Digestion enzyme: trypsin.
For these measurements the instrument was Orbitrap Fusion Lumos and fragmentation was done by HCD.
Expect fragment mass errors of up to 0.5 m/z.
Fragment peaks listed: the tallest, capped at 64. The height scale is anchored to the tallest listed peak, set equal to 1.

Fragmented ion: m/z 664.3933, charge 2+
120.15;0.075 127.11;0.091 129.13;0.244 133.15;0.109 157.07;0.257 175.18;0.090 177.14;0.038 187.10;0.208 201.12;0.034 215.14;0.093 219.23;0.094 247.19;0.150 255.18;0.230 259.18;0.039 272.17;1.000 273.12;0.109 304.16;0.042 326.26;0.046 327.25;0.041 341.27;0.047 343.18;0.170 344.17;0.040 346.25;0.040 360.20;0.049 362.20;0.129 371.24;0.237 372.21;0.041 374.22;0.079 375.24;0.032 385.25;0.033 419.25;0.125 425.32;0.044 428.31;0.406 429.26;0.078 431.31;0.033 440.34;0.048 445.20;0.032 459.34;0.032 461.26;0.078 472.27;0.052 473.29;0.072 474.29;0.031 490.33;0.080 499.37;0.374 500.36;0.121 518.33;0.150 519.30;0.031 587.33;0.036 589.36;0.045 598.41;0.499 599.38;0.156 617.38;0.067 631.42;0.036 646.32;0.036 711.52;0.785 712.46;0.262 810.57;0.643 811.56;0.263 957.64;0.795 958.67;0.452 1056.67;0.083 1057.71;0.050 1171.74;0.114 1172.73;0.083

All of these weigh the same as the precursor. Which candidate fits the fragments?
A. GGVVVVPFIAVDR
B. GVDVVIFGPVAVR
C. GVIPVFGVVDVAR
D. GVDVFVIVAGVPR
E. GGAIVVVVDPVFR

Candidate D. b and y ions matched in the spectrum: 1 for A, 8 for B, 4 for C, 14 for D and 3 for E.

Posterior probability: 99%
Identified fragments:
y1	175.18
y4	428.31
y5	499.37
y6	598.41
y7	711.52
y8	810.57
y9	957.64
y11	1171.74
b2	157.07
b5	518.33
b6	617.38
a2	129.13
a4	343.18
a5	490.33
a6	589.36
y2-NH3 or b3-NH3	255.18
y2 or b3	272.17
y3 or b4	371.24
y10 or b11	1056.67
imm(F)	120.15
y4 M+1	429.26
b5 M+1	519.30
y9 M+1	958.67
y11 M+1	1172.73